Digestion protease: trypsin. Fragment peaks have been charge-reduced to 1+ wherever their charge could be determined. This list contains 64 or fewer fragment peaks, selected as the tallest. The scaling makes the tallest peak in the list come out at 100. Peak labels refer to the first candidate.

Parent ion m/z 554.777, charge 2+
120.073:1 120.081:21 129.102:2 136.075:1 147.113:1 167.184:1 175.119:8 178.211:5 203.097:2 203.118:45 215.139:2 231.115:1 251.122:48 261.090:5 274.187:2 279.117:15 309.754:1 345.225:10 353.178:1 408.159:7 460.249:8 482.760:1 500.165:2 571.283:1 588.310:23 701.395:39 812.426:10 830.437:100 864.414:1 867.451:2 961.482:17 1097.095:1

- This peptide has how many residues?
  Its length is 9 residues.

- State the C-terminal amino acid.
  That is arginine (R).

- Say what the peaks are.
  175.119: y1 +R | 274.187: y2 +V | 345.225: y3 +A | 460.249: y4 +D | 588.310: y5 +Q | 701.395: y6 +L | 830.437: y7 +E | 961.482: y8 +M | 279.117: b2 +FM | 408.159: b3 +E | 571.283: y5-NH3 | 812.426: y7-H2O | 251.122: a2 | 261.090: internal ME | 120.081: imm. F

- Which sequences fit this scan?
  - FMELQDAVR [firm]

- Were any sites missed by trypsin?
  No missed cleavages.

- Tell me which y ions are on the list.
  y1, y2, y3, y4, y5, y6, y7 and y8.

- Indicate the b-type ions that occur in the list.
  b2 and b3.